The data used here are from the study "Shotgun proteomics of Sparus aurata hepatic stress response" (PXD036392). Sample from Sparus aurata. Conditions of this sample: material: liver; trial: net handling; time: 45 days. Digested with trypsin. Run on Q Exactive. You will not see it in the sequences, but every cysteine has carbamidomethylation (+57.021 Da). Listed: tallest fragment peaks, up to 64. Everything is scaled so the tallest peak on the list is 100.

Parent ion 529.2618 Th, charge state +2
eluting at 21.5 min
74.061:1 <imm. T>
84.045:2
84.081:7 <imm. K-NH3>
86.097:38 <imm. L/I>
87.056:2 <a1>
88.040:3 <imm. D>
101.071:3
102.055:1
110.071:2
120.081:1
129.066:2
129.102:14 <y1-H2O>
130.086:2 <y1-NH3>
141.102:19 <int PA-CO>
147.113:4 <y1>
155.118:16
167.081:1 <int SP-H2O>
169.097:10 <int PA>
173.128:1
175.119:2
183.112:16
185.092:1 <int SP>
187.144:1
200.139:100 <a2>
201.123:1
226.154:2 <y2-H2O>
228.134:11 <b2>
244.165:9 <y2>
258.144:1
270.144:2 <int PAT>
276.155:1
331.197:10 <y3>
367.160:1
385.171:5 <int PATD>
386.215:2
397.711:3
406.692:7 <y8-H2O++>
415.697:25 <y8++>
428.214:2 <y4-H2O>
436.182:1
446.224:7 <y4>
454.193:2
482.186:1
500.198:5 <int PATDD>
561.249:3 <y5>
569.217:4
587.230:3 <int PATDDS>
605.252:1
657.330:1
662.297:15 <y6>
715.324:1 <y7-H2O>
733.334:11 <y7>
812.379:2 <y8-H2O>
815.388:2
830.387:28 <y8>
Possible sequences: {"NIPATDDSPK": "high"}
Modified residues: none
Elemental formula: C44H72N12O18
Protein match: Alanine--tRNA ligase (AARS, A0A671VHR4)
Protein positions: 485-494
Taxon: Sparus aurata
Residues whose order the peaks leave open: N1-I2